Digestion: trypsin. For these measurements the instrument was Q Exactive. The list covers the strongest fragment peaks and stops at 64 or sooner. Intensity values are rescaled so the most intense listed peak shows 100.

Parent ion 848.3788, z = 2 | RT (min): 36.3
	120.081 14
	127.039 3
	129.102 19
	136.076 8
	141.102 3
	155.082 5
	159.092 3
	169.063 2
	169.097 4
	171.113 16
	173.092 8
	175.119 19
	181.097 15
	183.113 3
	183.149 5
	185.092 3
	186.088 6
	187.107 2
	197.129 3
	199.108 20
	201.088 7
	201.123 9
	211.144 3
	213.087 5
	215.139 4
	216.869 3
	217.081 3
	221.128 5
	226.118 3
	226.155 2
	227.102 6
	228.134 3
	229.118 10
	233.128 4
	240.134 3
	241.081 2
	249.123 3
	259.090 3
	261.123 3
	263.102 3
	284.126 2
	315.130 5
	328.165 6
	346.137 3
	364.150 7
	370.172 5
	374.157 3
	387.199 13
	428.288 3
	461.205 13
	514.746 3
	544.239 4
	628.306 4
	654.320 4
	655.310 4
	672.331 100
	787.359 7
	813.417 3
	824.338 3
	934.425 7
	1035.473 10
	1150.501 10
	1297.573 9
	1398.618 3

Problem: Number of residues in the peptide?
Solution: The peptide has 15 residues.

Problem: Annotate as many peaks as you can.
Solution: 120.081 = imm(F), 171.113 = int(PT-CO), 173.092 = a2, 175.119 = y1, 181.097 = int(PT-H2O), 185.092 = int(PS), 199.108 = int(PT), 201.088 = b2, 213.087 = int(DP), 217.081 = int(DT), 221.128 = int(TF-CO), 227.102 = int(EP), 249.123 = int(TF), 263.102 = int(FD), 346.137 = int(TFD-H2O), 364.150 = int(TFD), 370.172 = y3-NH3, 387.199 = y3, 461.205 = int(PTFD), 654.320 = y6-H2O, 655.310 = y6-NH3, 672.331 = y6, 787.359 = y7, 934.425 = y8, 1035.473 = y9, 1150.501 = y10, 1297.573 = y11, 1398.618 = y12

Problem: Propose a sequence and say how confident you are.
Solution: AEPTFDTFDPSTPDR - 0.99

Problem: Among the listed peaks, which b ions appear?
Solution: b2.

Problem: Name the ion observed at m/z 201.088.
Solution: It is b2 at m/z 201.088: the first 2 residues (AE), charge 1+.

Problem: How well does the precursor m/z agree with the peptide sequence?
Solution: Computed m/z 848.3785, giving +0.4 ppm error.

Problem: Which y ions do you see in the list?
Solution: y1, y3, y6, y7, y8, y9, y10, y11 and y12.